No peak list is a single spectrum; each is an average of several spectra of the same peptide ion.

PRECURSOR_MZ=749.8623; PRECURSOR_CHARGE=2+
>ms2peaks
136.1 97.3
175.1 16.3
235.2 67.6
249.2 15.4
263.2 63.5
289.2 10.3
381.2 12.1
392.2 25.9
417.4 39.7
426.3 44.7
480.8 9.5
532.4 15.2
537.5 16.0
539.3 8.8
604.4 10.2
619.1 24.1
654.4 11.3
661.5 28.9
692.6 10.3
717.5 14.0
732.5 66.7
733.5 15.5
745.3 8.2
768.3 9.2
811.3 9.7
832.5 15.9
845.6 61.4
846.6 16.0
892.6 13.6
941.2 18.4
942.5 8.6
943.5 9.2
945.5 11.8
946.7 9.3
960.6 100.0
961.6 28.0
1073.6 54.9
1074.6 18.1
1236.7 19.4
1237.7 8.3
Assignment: DFYLDLAEDNRK
Reliability: 99%
Competing matches: none
Modifications: none; Molecular formula: C66H99N17O23; Calculated mass: 1497.7100 Da; Share of listed intensity explained: 81%; Backbone bonds with an ion: 9 of 11
Ion assignments: 136.1 = Imm-Y; 235.2 = a2; 263.2 = b2; 417.4 = y3; 426.3 = b3; 480.8 = y8^2; 532.4 = y4; 537.5 = y9^2; 539.3 = b4; 619.1 = y10^2; 654.4 = b5; 661.5 = y5; 692.6 = y11^2; 732.5 = y6; 733.5 = y6 iso1; 845.6 = y7; 846.6 = y7 iso1; 942.5 = y8-H2O; 943.5 = y8-NH3; 960.6 = y8; 961.6 = y8 iso1; 1073.6 = y9; 1074.6 = y9 iso1; 1236.7 = y10; 1237.7 = y10 iso1

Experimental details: Species: Zea mays. Fragmentation was carried out by HCD. The fragment scans are low resolution (about ±0.5 m/z).